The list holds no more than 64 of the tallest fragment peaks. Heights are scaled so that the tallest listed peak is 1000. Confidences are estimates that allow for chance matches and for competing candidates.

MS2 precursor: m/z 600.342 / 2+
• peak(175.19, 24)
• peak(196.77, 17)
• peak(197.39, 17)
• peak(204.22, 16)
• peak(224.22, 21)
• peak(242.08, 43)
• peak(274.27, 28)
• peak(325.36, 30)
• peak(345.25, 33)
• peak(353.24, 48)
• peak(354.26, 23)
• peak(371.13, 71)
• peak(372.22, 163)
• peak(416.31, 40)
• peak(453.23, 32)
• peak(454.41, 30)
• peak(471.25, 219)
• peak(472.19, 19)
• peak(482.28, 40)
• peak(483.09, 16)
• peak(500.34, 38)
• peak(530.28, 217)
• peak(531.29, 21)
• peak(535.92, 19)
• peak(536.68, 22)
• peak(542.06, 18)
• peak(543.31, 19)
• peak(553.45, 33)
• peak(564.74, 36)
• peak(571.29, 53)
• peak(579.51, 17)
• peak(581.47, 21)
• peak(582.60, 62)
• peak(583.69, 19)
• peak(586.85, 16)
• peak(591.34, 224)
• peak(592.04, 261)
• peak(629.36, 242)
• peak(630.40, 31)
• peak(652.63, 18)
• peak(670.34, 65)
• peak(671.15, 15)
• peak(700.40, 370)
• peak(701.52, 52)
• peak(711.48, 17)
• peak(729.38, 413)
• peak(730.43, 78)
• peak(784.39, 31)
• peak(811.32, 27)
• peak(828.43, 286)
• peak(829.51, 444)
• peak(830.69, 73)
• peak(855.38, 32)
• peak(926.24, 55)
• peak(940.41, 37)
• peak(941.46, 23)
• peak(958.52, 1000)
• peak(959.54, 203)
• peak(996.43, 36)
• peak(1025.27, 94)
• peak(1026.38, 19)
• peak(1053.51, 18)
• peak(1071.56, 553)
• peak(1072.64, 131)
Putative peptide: KIEEAVNAAVR, probability 0.99
Modifications: none
Share of listed intensity explained: 66%
Cleavages seen: 10 of 10
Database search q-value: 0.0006
Measured neutral mass: 1198.669 Da
Order not shown by the fragments: none
Peaks accounted for: y1 at 175.19, b2-H2O at 224.22, b2 at 242.08, y2 at 274.27, y3 at 345.25, b3-H2O at 353.24, b3 at 371.13, y4 at 416.31, b4-H2O at 482.28, b4-H2O M+1 at 483.09, b4 at 500.34, y5 at 530.28, y5 M+1 at 531.29, b5 at 571.29, prec-H2O++ at 591.34, y6 at 629.36, y6 M+1 at 630.40, b6 at 670.34, b6 M+1 at 671.15, y7 at 700.40, y7 M+1 at 701.52, b7 at 784.39, y8 at 829.51, y8 M+1 at 830.69, b8 at 855.38, y9-H2O at 940.41, y9 at 958.52, y9 M+1 at 959.54, y10-H2O at 1053.51, y10 at 1071.56, y10 M+1 at 1072.64

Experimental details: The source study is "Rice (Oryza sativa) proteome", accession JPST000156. Sample organism: Oryza sativa. Conditions of this sample: material: undifferentiated cultured cells; extract: tryptic digest; fraction: IEF fraction 4. Peptides were generated by digestion with trypsin. The experiment used LTQ Orbitrap as its mass spectrometer. Fragment masses are of low resolution, good to about 0.5 m/z.